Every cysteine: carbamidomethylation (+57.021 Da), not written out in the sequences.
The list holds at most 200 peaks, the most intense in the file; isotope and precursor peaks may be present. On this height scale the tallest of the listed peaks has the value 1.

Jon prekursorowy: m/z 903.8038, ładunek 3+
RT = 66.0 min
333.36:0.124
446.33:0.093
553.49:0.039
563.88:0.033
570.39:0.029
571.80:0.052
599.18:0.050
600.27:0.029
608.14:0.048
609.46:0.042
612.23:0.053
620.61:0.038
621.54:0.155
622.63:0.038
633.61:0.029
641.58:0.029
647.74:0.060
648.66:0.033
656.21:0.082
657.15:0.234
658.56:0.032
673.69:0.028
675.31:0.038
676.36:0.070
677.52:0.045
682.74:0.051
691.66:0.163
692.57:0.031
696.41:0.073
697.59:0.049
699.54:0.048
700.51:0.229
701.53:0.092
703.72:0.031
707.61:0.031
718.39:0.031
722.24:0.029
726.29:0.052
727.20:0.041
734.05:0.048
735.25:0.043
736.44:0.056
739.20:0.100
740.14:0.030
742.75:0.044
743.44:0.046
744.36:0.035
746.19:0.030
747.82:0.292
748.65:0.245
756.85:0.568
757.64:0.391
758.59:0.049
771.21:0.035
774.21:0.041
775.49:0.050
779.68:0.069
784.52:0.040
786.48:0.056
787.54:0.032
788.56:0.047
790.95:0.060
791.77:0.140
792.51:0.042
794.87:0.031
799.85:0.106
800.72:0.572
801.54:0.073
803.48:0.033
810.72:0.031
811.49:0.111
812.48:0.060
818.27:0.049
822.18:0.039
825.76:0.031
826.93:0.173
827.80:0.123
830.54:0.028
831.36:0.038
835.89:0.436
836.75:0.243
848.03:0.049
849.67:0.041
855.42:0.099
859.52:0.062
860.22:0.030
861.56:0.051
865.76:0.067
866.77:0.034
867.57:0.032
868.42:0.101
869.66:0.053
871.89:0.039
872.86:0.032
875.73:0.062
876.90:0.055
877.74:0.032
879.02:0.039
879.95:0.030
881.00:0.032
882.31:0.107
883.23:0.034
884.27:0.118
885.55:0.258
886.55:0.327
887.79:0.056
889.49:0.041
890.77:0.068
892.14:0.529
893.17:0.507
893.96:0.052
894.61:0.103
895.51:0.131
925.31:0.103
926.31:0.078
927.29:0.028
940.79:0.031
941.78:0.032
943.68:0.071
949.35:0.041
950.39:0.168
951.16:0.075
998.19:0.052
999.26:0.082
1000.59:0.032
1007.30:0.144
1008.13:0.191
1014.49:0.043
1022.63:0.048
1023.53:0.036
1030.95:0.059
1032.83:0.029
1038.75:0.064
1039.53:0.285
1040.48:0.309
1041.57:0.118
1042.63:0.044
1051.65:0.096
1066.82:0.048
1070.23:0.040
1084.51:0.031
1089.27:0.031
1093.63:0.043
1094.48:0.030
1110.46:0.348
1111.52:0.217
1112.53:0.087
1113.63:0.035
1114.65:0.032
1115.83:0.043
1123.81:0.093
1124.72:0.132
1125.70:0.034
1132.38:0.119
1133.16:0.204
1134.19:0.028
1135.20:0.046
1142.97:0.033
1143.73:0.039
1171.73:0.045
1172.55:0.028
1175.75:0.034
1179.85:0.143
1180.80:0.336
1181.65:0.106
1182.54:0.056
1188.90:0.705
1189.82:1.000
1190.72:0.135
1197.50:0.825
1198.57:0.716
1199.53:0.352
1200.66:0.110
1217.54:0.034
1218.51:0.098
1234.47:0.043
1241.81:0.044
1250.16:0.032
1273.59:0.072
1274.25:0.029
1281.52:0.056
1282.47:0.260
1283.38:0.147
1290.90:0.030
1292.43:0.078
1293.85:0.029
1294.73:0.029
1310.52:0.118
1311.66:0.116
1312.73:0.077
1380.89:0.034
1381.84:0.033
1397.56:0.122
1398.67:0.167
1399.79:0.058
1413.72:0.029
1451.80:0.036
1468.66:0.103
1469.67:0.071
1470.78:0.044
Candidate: KITTKEEIAQVASISANNDSYIGEK [0.99]
Monoisotopic mass: 2708.3869 Da
Backbone bonds with an ion: 12 of 24
Protein match: Chaperonin GroEL (groEL, P0C923)
Protein's organism: Borreliella burgdorferi
Observed mass: 2708.390 Da
Residues the ladder does not order: K1-A9, Q10-V11, S20-Y21, G23-K25
What each peak is: 333.36 is y3 | 446.33 is y4 | 621.54 is b11++ | 657.15 is b12++ | 696.41 is y6 | 700.51 is b13++ | 756.85 is b14++ | 800.72 is b15++ | 811.49 is y7 | 826.93 is b16-H2O++ | 835.89 is b16++ | 884.27 is y17++ or b17-H2O++ | 925.31 is y8 | 950.39 is b18++ | 1014.49 is b9 | 1039.53 is y9 | 1110.46 is y10 | 1111.52 is y10 iso1 | 1188.90 is b22++ | 1197.50 is y11 | 1198.57 is y11 iso1 | 1310.52 is y12 | 1311.66 is y12 iso1 | 1397.56 is y13 | 1468.66 is y14 | 1469.67 is y14 iso1

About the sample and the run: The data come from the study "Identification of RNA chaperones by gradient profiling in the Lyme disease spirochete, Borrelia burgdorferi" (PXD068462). The sample under study is from Borreliella burgdorferi. The digest was prepared with trypsin. MS instrument: LTQ Orbitrap Velos | fragmentation: CID. The fragment scans are low resolution (about ±0.5 m/z).